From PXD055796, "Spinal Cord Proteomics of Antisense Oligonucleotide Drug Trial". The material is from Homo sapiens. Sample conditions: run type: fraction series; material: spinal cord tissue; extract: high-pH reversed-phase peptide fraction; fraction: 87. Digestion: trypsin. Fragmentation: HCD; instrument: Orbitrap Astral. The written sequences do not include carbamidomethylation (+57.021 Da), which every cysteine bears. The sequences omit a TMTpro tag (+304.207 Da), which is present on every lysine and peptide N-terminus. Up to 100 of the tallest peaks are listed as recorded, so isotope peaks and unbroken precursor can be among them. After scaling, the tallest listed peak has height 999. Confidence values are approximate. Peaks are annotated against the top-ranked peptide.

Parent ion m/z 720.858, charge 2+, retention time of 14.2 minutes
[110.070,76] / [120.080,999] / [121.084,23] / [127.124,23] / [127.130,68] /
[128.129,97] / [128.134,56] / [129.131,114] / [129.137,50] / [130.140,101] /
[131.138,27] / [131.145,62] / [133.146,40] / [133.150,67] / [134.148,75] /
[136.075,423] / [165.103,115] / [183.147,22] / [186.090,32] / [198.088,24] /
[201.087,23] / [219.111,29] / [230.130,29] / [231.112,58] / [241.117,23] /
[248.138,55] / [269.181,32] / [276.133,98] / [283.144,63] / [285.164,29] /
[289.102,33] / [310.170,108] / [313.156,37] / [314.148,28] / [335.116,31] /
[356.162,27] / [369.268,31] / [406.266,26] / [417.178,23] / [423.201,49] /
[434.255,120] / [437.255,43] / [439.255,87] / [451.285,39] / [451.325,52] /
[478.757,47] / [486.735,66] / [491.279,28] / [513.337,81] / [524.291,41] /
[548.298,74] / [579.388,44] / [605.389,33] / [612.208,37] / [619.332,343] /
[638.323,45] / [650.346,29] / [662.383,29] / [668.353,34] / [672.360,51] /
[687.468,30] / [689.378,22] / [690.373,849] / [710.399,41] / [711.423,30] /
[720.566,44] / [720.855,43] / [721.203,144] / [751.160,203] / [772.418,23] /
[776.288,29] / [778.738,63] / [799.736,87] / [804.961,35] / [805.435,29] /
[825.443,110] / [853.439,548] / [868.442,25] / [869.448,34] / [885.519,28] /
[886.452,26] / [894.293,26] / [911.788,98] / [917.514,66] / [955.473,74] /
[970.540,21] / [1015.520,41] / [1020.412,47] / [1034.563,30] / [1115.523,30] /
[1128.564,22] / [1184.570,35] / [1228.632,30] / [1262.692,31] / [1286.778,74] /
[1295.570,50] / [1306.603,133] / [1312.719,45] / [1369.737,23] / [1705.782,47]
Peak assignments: 120.08: Imm-F, 121.08: Imm-F 13C, 127.12: reporter ion, 127.13: reporter ion, 128.13: reporter ion, 128.13: reporter ion, 129.13: reporter ion, 129.14: reporter ion, 130.14: reporter ion, 131.14: reporter ion, 131.15: reporter ion, 133.15: reporter ion, 133.15: reporter ion, 134.15: reporter ion, 136.08: Imm-Y, 248.14: int(FQ-CO), 276.13: int(FQ), 313.16: y2, 406.27: a1, 423.20: y3-H2O, 434.26: b1, 548.30: b2, 619.33: b3, 672.36: b4-H2O, 690.37: b4, 720.86: precursor^2+, 825.44: a5, 853.44: b5, 1128.56: b7
Sequence: ENAAYFQFF
Chance of being right: 95%
PTMs: only the fixed ones; Calculated mass: 1439.7046 Da; Intensity explained: 58%; Bonds covered: 6 of 8; Order not fixed by the main ion series: F6-Q7